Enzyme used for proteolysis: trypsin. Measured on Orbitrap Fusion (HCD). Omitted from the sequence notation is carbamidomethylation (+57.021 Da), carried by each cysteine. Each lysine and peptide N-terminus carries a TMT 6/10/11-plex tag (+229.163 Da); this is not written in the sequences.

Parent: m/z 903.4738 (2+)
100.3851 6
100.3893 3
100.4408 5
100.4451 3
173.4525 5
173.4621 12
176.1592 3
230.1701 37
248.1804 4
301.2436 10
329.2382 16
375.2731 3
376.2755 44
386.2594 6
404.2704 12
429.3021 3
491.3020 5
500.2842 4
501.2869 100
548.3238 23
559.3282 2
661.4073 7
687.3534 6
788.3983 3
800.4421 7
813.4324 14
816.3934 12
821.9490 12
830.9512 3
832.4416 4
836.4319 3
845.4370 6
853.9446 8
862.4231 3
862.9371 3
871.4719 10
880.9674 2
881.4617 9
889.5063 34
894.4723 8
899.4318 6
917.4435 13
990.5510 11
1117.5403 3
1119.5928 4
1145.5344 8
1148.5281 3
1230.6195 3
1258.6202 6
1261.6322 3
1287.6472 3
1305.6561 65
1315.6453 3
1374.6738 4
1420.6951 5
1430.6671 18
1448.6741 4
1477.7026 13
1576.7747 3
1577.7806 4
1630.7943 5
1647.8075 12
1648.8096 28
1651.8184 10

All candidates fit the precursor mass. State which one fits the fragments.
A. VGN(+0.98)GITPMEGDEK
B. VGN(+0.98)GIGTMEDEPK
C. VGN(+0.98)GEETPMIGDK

C
Totals of matched b and y ions: 8 for A, 8 for B and 20 for C.

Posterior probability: 99%
Fragment ions: 376.2755 (y1 +K), 491.3020 (y2 +D), 548.3238 (y3 +G), 661.4073 (y4 +I), 889.5063 (y6 +PM), 990.5510 (y7 +T), 1119.5928 (y8 +E), 1305.6561 (y10 +GE), 1420.6951 (y11 +N(+0.98)), 1477.7026 (y12 +G), 329.2382 (b1 +V), 386.2594 (b2 +G), 501.2869 (b3 +N(+0.98)), 687.3534 (b5 +GE), 816.3934 (b6 +E), 917.4435 (b7 +T), 1145.5344 (b9 +PM), 1258.6202 (b10 +I), 1315.6453 (b11 +G), 1430.6671 (b12 +D), 1230.6195 (y9-H2O), 1287.6472 (y10-H2O), 899.4318 (b7-H2O), 301.2436 (a1), 788.3983 (a6), 1117.5403 (a9), 894.4723 (parent-H2O++), 230.1701 (cleaved tag)